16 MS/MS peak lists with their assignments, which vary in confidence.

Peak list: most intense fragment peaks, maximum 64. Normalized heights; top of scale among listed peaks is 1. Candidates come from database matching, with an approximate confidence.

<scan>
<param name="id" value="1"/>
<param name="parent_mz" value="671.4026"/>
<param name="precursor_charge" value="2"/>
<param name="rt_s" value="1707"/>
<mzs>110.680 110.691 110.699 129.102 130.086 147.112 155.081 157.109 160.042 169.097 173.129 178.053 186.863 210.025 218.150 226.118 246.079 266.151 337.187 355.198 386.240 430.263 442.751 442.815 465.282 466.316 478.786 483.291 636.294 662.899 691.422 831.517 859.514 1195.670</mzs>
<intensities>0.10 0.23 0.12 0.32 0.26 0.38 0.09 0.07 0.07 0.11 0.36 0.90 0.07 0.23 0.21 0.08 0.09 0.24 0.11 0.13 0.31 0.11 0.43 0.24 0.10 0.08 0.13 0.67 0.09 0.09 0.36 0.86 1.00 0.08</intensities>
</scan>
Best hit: RPLVPAGPAPPAAK, strong, 90%
Matched peaks: y1-H2O = 129.10, y1-NH3 = 130.09, y1 = 147.11, internal GP = 155.08, internal PA = 169.10, y2 = 218.15, internal PAG = 226.12, internal PAP = 266.15, internal APPA = 337.19, y4 = 386.24, b9++ = 430.26, b4 = 466.32, b10++ = 478.79, y5 = 483.29, b7 = 691.42, a9 = 831.52, b9 = 859.51

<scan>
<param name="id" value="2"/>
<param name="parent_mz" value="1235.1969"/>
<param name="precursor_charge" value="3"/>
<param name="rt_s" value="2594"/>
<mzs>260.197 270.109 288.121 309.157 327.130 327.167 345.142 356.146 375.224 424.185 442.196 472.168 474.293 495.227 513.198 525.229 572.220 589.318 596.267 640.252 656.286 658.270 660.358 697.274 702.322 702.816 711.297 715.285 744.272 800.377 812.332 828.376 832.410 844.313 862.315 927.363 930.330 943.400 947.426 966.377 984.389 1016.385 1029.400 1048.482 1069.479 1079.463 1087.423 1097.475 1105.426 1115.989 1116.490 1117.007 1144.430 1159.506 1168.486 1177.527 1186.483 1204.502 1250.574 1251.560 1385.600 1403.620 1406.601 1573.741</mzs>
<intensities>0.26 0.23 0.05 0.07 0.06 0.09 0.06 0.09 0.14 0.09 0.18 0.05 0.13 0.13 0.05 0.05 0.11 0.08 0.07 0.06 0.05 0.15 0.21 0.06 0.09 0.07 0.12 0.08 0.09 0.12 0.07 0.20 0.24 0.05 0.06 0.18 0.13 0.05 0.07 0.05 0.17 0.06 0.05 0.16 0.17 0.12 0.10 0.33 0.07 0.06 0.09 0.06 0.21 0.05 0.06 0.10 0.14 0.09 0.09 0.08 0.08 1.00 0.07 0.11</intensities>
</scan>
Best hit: GGETGESDETAAVPGDPGATDTDGIPEETDGDADVDLK, strong, 90%
Matched peaks: y2 = 260.20, internal PGD = 270.11, internal GET = 288.12, b4-H2O = 327.13, internal PGAT = 327.17, b4 = 345.14, internal PEE = 356.15, y3 = 375.22, internal PGDPG = 424.19, internal PGATD = 442.20, y4 = 474.29, b6-H2O = 513.20, internal PEETD = 572.22, y5 = 589.32, y6 = 660.36, y13++ = 702.32, y8 = 832.41, b9 = 862.32, y9 = 947.43, b11-H2O = 1016.39, y10 = 1048.48, b12-H2O = 1087.42, b12 = 1105.43, y22++ = 1115.99, y22++ iso1 = 1116.49, y11-H2O = 1159.51, y11 = 1177.53, b13-H2O = 1186.48, b13 = 1204.50, y13-H2O = 1385.60, y13 = 1403.62, y15 = 1573.74

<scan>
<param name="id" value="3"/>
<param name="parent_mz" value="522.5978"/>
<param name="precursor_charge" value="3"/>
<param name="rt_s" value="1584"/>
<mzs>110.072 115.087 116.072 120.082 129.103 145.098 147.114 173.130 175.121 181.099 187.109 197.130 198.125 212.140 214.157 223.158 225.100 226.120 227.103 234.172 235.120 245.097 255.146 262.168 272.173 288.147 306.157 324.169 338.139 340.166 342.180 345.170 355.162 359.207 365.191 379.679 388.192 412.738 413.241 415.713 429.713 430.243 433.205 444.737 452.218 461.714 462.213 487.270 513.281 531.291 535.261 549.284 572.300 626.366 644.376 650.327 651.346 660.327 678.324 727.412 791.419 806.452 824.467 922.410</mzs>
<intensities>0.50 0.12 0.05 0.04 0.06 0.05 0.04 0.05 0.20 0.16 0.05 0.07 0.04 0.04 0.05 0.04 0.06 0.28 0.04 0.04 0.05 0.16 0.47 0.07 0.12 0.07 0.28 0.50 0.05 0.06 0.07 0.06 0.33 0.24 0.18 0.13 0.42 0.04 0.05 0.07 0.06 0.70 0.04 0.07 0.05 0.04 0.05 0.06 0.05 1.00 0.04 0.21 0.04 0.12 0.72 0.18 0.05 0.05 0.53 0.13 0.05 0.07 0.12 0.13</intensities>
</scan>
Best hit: VSHPQEPM(+15.99)LTASPR, very strong, 99%
Matched peaks: Imm-H = 110.07, y1 = 175.12, b2 = 187.11, internal PQ-CO = 198.13, internal SH = 225.10, internal PQ = 226.12, internal EP = 227.10, internal HP = 235.12, internal PM(+15.99) = 245.10, y2-NH3 = 255.15, y2 = 272.17, b3-H2O = 306.16, b3 = 324.17, y3-NH3 = 342.18, internal PQE = 355.16, y3 = 359.21, b7-NH3++ = 379.68, b7++ = 388.19, y8-CH4SO++ = 412.74, y4 = 430.24, y8++ = 444.74, internal PQEP = 452.22, b8++ = 461.71, b8++ iso1 = 462.21, y5-H2O = 513.28, y5 = 531.29, b5 = 549.28, y6-H2O = 626.37, y6 = 644.38, a6 = 650.33, b6 = 678.32, y7-CH4SO = 727.41, y7 = 791.42, y8-CH4SO = 824.47, b8 = 922.41

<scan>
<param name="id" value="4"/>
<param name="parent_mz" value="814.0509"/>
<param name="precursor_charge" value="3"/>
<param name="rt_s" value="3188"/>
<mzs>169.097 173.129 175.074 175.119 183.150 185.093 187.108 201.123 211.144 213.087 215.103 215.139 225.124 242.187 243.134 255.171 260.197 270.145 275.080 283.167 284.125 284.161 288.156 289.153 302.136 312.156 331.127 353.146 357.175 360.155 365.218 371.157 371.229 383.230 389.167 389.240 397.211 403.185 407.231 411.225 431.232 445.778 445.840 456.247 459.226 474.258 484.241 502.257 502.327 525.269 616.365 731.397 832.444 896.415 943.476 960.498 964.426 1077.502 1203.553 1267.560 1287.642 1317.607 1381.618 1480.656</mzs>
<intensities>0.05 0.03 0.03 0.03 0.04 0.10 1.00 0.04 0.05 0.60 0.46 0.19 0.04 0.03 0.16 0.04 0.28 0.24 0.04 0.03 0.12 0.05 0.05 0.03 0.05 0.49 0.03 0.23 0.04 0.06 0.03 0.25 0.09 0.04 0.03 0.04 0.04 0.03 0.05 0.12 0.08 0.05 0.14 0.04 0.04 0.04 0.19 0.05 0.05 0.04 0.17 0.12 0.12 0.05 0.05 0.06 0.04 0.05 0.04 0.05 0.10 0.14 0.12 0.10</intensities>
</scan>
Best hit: DVSSLFPDVVNC(+57.02)M(+15.99)QTDNLELK, very strong, 99%
Matched peaks: internal SL-CO = 173.13, internal SS = 175.07, internal PD-CO = 185.09, a2 = 187.11, internal SL = 201.12, internal PD = 213.09, b2 = 215.10, internal LE-CO = 215.14, internal LE-H2O = 225.12, y2-H2O = 242.19, internal LE = 243.13, y2 = 260.20, internal SSL-H2O = 270.15, internal NC(+57.02) = 275.08, b3-H2O = 284.13, internal SSL = 288.16, b3 = 302.14, internal PDV = 312.16, internal TDN = 331.13, internal NLE = 357.18, internal FPD = 360.16, b4-H2O = 371.16, y3-H2O = 371.23, b4 = 389.17, y3 = 389.24, internal PDVV = 411.23, internal FPDV = 459.23, a5 = 474.26, b5-H2O = 484.24, b5 = 502.26, y4 = 502.33, internal PDVVN = 525.27, y5 = 616.37, y6 = 731.40, y7 = 832.44, y15++ = 896.42, y8-NH3 = 943.48, y8 = 960.50, y10 = 1267.56, y11-CH4SO = 1317.61, y11 = 1381.62, b13 = 1480.66

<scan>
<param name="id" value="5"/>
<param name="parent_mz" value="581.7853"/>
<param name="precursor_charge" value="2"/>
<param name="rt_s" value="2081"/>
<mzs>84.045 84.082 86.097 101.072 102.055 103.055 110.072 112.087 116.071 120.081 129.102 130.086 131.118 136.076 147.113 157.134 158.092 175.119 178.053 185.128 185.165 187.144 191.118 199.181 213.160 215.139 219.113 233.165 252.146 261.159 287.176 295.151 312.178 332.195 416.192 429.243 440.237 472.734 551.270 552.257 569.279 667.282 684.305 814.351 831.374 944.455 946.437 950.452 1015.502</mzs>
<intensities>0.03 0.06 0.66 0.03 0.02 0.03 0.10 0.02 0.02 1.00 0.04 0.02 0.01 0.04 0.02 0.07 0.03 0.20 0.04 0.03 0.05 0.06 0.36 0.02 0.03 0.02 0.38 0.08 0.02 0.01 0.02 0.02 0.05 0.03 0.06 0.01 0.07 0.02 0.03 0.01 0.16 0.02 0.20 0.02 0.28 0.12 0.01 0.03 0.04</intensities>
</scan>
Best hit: FALFDEQHR, very strong, 99%
Matched peaks: Imm-E-H2O = 84.05, Imm-L/I = 86.10, Imm-Q = 101.07, Imm-E = 102.06, Imm-H = 110.07, Imm-R-NH3 = 112.09, Imm-F = 120.08, internal AL-CO = 157.13, y1-NH3 = 158.09, y1 = 175.12, internal AL = 185.13, a2 = 191.12, b2 = 219.11, internal LF-CO = 233.17, internal LF = 261.16, y2-NH3 = 295.15, y2 = 312.18, b3 = 332.20, y6++ = 416.19, y3 = 440.24, y7++ = 472.73, y4-H2O = 551.27, y4-NH3 = 552.26, y4 = 569.28, y5-NH3 = 667.28, y5 = 684.31, y6-NH3 = 814.35, y6 = 831.37, y7 = 944.46, y8 = 1015.50

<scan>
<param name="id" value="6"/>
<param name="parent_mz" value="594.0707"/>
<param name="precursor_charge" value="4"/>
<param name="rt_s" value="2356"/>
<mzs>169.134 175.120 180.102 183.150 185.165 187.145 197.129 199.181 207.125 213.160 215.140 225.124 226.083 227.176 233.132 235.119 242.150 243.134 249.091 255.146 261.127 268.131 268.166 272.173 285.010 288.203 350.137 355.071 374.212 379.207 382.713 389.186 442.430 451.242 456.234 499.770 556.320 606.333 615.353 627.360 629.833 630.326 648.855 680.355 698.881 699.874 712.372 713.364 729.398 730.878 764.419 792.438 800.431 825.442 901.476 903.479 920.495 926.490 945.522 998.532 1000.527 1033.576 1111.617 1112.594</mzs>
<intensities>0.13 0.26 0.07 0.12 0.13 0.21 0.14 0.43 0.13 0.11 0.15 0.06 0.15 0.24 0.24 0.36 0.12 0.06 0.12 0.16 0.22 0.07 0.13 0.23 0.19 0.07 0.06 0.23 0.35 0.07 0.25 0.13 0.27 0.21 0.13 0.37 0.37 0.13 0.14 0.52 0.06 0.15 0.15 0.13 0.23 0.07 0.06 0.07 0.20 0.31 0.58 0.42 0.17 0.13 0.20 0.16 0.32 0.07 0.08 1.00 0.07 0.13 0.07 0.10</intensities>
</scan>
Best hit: LLM(+15.99)LQNALTTM(+15.99)LPHHAGLNPR, very strong, 99%
Matched peaks: y1 = 175.12, internal LT-CO = 187.15, internal LT-H2O = 197.13, a2 = 199.18, internal PH-CO = 207.13, internal LT = 215.14, b2 = 227.18, internal LM(+15.99)-CO = 233.13, internal PH = 235.12, internal LQ = 242.15, internal TM(+15.99) = 249.09, y2-NH3 = 255.15, internal LM(+15.99) = 261.13, y2 = 272.17, internal TTM(+15.99) = 350.14, b3 = 374.21, internal HAGL = 379.21, y7++ = 382.71, internal M(+15.99)LQ = 389.19, y8++ = 451.24, y9++ = 499.77, y5 = 556.32, b5 = 615.35, y6 = 627.36, y11++ = 629.83, y12++ = 680.36, y13-CH4SO++ = 698.88, b6-NH3 = 712.37, b6 = 729.40, y13++ = 730.88, y7 = 764.42, b7 = 800.43, y8 = 901.48, y9 = 998.53, y18++ = 1000.53, y10 = 1111.62

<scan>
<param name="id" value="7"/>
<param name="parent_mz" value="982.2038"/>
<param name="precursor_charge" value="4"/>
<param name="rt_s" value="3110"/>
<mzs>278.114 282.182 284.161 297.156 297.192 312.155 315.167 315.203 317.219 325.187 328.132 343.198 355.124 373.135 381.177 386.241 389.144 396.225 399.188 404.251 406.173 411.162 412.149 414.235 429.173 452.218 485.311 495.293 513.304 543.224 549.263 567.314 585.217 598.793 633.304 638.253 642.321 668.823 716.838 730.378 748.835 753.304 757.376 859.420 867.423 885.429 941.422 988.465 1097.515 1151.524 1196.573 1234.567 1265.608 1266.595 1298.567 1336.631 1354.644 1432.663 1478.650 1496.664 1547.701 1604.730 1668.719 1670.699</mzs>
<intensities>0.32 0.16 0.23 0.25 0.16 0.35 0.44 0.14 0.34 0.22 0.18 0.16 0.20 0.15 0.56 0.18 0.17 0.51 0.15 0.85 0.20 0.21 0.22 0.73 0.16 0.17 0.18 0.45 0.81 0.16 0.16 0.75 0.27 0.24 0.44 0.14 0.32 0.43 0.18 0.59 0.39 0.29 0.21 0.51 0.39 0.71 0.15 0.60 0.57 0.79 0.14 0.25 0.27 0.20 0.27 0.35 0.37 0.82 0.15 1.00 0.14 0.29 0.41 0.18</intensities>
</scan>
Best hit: VGSVAVEDQPDVSAVLSAYNQQGDPTM(+15.99)YEEYYSGLK, very strong, 99%
Matched peaks: internal YN = 278.11, y5++ = 284.16, internal PDV = 312.16, internal GSVA = 315.17, a4 = 315.20, y3 = 317.22, b4-H2O = 325.19, b4 = 343.20, internal EDQ-H2O = 355.12, internal EDQ = 373.14, y4-H2O = 386.24, b5-H2O = 396.23, internal PDVS = 399.19, y4 = 404.25, internal YNQ = 406.17, b5 = 414.24, internal QQGD = 429.17, a6 = 485.31, b6-H2O = 495.29, b6 = 513.30, y5 = 567.31, internal YEEY = 585.22, internal PTM(+15.99)YE = 638.25, y12-CH4SO++ = 716.84, y6 = 730.38, y12++ = 748.84, b8 = 757.38, y7 = 859.42, b9-H2O = 867.42, b9 = 885.43, y8 = 988.47, b11 = 1097.52, y9 = 1151.52, b12 = 1196.57, y10-CH4SO = 1234.57, b13-H2O = 1265.61, b13-NH3 = 1266.60, y10 = 1298.57, b14-H2O = 1336.63, b14 = 1354.64, y12-CH4SO = 1432.66, y12-H2O = 1478.65, y12 = 1496.66, y13-CH4SO = 1547.70, y14 = 1668.72

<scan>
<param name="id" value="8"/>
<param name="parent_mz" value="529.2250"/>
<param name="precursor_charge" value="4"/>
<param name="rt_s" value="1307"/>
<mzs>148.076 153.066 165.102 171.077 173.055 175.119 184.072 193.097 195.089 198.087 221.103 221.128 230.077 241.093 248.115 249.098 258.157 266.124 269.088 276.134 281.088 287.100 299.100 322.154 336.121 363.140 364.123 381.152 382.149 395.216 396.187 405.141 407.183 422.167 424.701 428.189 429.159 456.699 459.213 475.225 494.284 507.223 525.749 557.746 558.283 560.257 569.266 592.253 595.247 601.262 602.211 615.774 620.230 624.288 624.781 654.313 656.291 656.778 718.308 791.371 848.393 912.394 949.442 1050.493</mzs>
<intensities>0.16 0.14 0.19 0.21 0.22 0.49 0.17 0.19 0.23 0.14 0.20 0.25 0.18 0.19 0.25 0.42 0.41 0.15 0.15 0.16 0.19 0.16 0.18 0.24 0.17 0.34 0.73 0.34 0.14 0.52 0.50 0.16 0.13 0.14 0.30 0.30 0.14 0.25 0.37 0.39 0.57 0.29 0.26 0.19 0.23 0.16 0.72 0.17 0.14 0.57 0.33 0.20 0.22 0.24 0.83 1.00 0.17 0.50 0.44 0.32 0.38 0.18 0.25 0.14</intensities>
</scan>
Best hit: YGDGGSTFQSTTGHC(+57.02)VHM(+15.99)R, very strong, 99%
Matched peaks: y2-NH3++ = 153.07, y1 = 175.12, a2 = 193.10, internal GDG = 230.08, y2-CH4SO = 258.16, internal GDGG = 287.10, y2 = 322.15, b3 = 336.12, y3-CH4SO = 395.22, y6-CH4SO++ = 396.19, y7-CH4SO++ = 424.70, y6++ = 428.19, y7++ = 456.70, y3 = 459.21, y8-CH4SO++ = 475.23, y4-CH4SO = 494.28, y8++ = 507.22, y9-CH4SO++ = 525.75, y9++ = 557.75, y4 = 558.28, y10-CH4SO++ = 569.27, y10-H2O++ = 592.25, y10++ = 601.26, b7-H2O = 620.23, y5-CH4SO = 654.31, y11-H2O++ = 656.29, y11-NH3++ = 656.78, y5 = 718.31, y6-CH4SO = 791.37, y7-CH4SO = 848.39, y7 = 912.39, y8-CH4SO = 949.44, y9-CH4SO = 1050.49

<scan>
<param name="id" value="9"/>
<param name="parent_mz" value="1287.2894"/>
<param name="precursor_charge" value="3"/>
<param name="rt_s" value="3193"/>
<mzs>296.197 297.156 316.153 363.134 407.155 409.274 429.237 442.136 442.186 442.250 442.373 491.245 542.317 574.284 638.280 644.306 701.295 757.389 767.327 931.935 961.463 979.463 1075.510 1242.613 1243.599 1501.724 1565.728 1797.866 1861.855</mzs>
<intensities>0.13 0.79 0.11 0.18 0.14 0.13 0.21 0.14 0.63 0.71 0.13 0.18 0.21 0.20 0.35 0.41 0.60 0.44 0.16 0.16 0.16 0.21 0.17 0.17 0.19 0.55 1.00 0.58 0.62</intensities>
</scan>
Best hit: IISLDPSDC(+57.02)LQPLSM(+15.99)QALPAQPESLC(+57.02)IVEM(+15.99)GGTEK, weak, 60%
Matched peaks: b3-H2O = 296.20, internal PAQ = 297.16, internal SM(+15.99)Q = 363.13, b4-H2O = 409.27, internal ISLD = 429.24, y5 = 491.25, b5 = 542.32, y6-CH4SO = 574.28, y6 = 638.28, internal PLSM(+15.99)QA = 644.31, internal PSDC(+57.02)LQ = 701.30, y7 = 767.33, y9-H2O = 961.46, y9 = 979.46, y10-CH4SO = 1075.51, b11 = 1242.61, y27-NH3++ = 1501.72, y14 = 1565.73, b16-NH3 = 1797.87, y17 = 1861.86

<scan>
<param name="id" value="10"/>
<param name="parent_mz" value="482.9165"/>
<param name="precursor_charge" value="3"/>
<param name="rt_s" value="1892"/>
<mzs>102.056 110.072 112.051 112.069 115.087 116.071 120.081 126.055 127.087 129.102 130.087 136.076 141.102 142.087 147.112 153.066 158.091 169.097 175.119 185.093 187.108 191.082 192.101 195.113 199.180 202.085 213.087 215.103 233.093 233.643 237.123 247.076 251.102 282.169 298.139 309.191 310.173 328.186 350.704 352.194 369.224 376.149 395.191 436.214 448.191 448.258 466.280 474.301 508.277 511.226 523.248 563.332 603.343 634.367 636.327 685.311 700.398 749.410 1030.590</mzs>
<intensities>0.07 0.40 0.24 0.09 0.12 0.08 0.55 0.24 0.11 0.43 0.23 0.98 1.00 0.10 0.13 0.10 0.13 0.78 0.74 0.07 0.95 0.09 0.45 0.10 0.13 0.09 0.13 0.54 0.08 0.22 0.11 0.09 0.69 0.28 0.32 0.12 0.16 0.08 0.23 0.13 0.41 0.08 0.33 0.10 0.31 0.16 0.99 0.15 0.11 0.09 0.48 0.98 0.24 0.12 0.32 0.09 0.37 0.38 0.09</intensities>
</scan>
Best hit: APPAELSM(+15.99)APPPPR, strong, 90%
Matched peaks: Imm-E = 102.06, a2 = 141.10, y1-NH3 = 158.09, b2 = 169.10, y1 = 175.12, y4++ = 233.64, y5++ = 282.17, internal PAE = 298.14, y3-NH3 = 352.19, y3 = 369.22, internal PPAE = 395.19, y4 = 466.28, internal PPAEL = 508.28, y5 = 563.33, y6 = 634.37

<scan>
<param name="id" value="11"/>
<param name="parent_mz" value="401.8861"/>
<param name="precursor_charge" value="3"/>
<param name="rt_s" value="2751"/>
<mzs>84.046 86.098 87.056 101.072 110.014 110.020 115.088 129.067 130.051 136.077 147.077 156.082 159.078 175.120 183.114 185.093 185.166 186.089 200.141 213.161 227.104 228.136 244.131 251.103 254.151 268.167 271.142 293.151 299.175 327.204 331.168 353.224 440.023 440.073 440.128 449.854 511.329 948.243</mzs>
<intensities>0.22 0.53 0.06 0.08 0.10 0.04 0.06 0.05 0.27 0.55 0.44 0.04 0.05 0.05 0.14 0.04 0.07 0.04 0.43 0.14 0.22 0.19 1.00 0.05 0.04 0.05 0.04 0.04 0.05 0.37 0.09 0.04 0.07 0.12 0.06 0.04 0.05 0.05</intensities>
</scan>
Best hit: NLVLAAGAYSPQ, strong, 90%
Matched peaks: Imm-Q-NH3 = 84.05, Imm-L/I = 86.10, a1 = 87.06, Imm-Q = 101.07, y1-H2O = 129.07, y1-NH3 = 130.05, Imm-Y = 136.08, y1 = 147.08, internal SP = 185.09, internal LV-CO = 185.17, a2 = 200.14, internal LV = 213.16, y2-NH3 = 227.10, b2 = 228.14, y2 = 244.13, internal YS = 251.10, internal AAGA = 271.14, b3 = 327.20, b5 = 511.33

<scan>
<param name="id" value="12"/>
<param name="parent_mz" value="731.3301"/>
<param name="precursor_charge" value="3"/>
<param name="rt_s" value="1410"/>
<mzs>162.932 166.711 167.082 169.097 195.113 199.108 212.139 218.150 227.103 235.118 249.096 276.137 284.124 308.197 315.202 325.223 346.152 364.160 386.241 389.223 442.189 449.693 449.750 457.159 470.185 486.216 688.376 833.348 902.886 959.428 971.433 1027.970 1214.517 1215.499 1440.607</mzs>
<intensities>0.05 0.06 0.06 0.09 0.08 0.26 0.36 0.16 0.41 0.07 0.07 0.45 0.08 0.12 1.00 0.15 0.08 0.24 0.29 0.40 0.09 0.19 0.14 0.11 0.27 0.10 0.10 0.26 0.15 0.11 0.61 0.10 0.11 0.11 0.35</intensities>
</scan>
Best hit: M(+15.99)KLPEHPEGGEPEDDEAPAK, strong, 90%
Matched peaks: internal AP = 169.10, b3++ = 195.11, internal PE-CO = 199.11, b2-CH4SO = 212.14, y2 = 218.15, internal PE = 227.10, internal HP = 235.12, b2 = 276.14, internal PEG = 284.12, y3 = 315.20, b3-CH4SO = 325.22, y7-H2O++ = 364.16, y4 = 386.24, b3 = 389.22, internal PEDD = 457.16, internal PEGGE = 470.19, y9++ = 486.22, b6-CH4SO = 688.38, y9 = 971.43, y12 = 1214.52, y14 = 1440.61

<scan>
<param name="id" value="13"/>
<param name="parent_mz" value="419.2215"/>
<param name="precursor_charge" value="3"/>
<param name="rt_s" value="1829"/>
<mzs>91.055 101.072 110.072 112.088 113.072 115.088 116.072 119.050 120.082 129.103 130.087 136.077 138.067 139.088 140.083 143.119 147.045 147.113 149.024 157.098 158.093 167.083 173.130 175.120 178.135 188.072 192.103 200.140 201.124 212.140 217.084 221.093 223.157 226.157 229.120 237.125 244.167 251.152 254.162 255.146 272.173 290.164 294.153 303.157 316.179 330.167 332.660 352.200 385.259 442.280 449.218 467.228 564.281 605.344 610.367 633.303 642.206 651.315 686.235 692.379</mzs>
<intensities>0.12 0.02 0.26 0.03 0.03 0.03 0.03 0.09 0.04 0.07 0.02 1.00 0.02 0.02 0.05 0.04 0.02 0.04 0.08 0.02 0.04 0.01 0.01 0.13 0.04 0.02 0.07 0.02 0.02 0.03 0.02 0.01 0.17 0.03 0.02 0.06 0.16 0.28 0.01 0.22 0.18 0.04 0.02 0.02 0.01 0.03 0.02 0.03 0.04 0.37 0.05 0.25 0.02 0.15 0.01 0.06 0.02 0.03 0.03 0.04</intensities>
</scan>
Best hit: HLTDPSYGIPR, very strong, 99%
Matched peaks: Imm-H = 110.07, Imm-R-NH3 = 112.09, Imm-Y = 136.08, y1-NH3 = 158.09, y1 = 175.12, internal TD = 217.08, internal YG = 221.09, a2 = 223.16, b2 = 251.15, y2-H2O = 254.16, y2-NH3 = 255.15, y2 = 272.17, internal LTD = 330.17, b3 = 352.20, y3 = 385.26, y4 = 442.28, b4-H2O = 449.22, b4 = 467.23, b5 = 564.28, y5 = 605.34, b6-H2O = 633.30, b6 = 651.32, y6 = 692.38

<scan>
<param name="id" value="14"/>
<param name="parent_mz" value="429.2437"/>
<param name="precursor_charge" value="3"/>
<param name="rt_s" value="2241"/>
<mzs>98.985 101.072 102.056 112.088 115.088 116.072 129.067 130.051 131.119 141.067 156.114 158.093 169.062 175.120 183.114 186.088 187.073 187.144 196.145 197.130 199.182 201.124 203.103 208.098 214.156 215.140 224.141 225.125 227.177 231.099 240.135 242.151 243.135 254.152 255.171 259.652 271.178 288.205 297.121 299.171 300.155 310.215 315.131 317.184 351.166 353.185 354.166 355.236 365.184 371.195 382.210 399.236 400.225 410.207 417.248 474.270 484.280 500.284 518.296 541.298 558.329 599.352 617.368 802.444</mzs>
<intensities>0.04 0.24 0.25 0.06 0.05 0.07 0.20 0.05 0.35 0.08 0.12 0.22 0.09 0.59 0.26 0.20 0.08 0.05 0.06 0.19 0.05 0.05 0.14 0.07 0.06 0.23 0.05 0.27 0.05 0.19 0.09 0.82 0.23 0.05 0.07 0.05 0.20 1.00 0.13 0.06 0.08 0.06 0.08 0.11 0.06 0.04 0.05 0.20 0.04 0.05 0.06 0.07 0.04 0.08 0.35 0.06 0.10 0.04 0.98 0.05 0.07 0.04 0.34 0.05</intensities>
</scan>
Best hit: LQLEGQVTELR, very strong, 99%
Matched peaks: Imm-Q = 101.07, Imm-E = 102.06, Imm-R-NH3 = 112.09, y1-NH3 = 158.09, internal EG-H2O = 169.06, y1 = 175.12, internal VT-H2O = 183.11, internal GQ = 186.09, internal EG = 187.07, internal VT = 201.12, internal TE-CO = 203.10, a2 = 214.16, internal LE-CO = 215.14, b2-H2O = 224.14, b2-NH3 = 225.13, internal TE = 231.10, b2 = 242.15, internal LE = 243.14, y4++ = 259.65, y2-NH3 = 271.18, y2 = 288.21, internal EGQ-H2O = 297.12, internal LEG = 300.16, internal EGQ = 315.13, internal QLE-H2O = 353.19, b3 = 355.24, internal QLE = 371.20, y3-H2O = 399.24, y3-NH3 = 400.23, y3 = 417.25, b4 = 484.28, y4-H2O = 500.28, y4 = 518.30, b5 = 541.30, y5-H2O = 599.35, y5 = 617.37, y7 = 802.44

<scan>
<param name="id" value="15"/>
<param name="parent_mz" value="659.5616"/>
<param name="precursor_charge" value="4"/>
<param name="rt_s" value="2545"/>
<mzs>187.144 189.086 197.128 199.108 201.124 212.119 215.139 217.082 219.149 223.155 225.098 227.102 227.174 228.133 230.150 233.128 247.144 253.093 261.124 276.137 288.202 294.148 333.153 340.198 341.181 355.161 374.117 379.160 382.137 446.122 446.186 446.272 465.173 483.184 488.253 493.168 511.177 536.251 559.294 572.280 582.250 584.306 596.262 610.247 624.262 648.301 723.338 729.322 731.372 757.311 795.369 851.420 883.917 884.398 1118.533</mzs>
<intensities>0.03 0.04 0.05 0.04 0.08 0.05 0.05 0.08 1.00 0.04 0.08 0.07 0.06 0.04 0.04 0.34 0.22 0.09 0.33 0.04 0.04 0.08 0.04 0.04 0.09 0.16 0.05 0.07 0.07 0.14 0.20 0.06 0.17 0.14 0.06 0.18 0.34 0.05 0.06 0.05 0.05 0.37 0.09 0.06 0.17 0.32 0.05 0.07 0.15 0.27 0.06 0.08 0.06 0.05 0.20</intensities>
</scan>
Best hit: FVEEDHIPYINAFQHFPEQM(+15.99)K, strong, 90%
Matched peaks: a2 = 219.15, y2-CH4SO = 230.15, b2 = 247.14, y2-H2O = 276.14, y2 = 294.15, internal NAF = 333.15, internal PEQ = 355.16, internal EED = 374.12, b6++ = 379.16, internal EDH = 382.14, internal PYIN = 488.25, internal EEDH = 511.18, y5-CH4SO = 584.31, y5 = 648.30, a6 = 729.32, y6-CH4SO = 731.37, b6 = 757.31, y6 = 795.37

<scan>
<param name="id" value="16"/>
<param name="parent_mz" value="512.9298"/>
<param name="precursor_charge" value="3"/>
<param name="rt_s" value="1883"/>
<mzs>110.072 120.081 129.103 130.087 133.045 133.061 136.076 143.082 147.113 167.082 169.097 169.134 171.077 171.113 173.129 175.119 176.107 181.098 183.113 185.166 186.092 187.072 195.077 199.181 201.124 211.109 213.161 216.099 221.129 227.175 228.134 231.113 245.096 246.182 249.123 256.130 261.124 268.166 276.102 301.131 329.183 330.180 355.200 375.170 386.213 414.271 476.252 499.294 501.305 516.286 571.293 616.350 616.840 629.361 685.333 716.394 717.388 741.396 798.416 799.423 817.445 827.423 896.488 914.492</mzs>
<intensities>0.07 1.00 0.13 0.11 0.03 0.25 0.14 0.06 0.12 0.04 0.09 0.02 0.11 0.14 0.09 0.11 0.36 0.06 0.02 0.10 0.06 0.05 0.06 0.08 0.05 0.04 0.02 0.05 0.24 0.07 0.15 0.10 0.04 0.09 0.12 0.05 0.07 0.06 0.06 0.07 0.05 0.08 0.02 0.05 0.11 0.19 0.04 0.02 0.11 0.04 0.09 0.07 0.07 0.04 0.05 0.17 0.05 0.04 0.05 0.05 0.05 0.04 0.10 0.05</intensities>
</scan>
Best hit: FTVQM(+15.99)PTSQSPAVK, very strong, 99%
Matched peaks: Imm-F = 120.08, y1-H2O = 129.10, y1-NH3 = 130.09, y1 = 147.11, internal PA = 169.10, internal AV = 171.11, internal TV-CO = 173.13, internal TV-H2O = 183.11, internal TV = 201.12, internal SQ = 216.10, a2 = 221.13, internal VQ = 228.13, b2-H2O = 231.11, internal M(+15.99)P = 245.10, y2 = 246.18, b2 = 249.12, internal SPA = 256.13, internal PAV = 268.17, internal QM(+15.99) = 276.10, internal TVQ = 329.18, b3-H2O = 330.18, internal SPAV = 355.20, internal VQM(+15.99) = 375.17, y4 = 414.27, b4 = 476.25, y5 = 501.31, y6 = 629.36, y7 = 716.39, y8-H2O = 799.42, y8 = 817.45, y9-H2O = 896.49, y9 = 914.49

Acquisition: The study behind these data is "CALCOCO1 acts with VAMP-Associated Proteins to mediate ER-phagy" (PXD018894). Material from Homo sapiens was analysed. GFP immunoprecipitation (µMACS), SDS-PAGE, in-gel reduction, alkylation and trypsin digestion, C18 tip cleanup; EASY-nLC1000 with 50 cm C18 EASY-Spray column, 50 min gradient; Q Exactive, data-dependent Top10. Sample conditions: strain: Flp-In T-REx HEK293; material: cell lysate; genotype: stable expression of EGFP-CALCOCO1; treatment: bait: EGFP-CALCOCO1; extract: GFP immunoprecipitate. Proteins were subjected to digestion with trypsin. The peptide ions were fragmented by HCD; the mass spectrometer was Q Exactive.